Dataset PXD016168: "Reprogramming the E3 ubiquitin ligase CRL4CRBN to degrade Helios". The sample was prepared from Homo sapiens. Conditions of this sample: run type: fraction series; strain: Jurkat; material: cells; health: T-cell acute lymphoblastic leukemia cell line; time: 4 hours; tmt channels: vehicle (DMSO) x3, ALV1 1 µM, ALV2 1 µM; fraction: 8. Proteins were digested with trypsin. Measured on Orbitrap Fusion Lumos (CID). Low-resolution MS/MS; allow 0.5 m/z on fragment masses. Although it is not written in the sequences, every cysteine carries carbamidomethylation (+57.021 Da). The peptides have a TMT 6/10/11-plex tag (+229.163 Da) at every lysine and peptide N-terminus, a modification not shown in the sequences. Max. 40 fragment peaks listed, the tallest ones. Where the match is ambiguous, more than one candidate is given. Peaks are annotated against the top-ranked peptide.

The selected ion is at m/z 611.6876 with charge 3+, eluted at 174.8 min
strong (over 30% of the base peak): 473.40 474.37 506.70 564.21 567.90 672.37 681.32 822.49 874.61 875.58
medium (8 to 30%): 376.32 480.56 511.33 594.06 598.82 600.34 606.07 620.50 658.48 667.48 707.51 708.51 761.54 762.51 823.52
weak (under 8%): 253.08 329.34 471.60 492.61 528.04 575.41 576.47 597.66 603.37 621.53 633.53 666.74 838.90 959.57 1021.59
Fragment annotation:
* 376.32 = y1+
* 473.40 = y2+
* 620.50 = y3+
* 707.51 = y4+
* 822.49 = y5+
* 959.57 = y6+
* 480.56 = y6++
* 329.34 = b1+
* 575.41 = b3+
* 761.54 = b4+
* 874.61 = b5+
* 506.70 = b6++
* 564.21 = b7++
* 681.32 = b9++
* 603.37 = y3-NH3+
* 528.04 = y7-H2O++
* 606.07 = parent-H2O+++
* 474.37 = y2+ iso1
* 823.52 = y5+ iso1
Interpretation: VVFWLHDSFPK
Confidence in the match: 0.99
Molecular formula: C85[13C]8H135N17[15N]2O19
Calculated monoisotopic mass: 1832.0391 Da
Error: +1.0 ppm
Share of listed intensity explained: 58%
Bond coverage: 9 of 10
Protein's organism: Homo sapiens
Observed mass: 1832.041 Da
Stretches of unproven order: V2-F3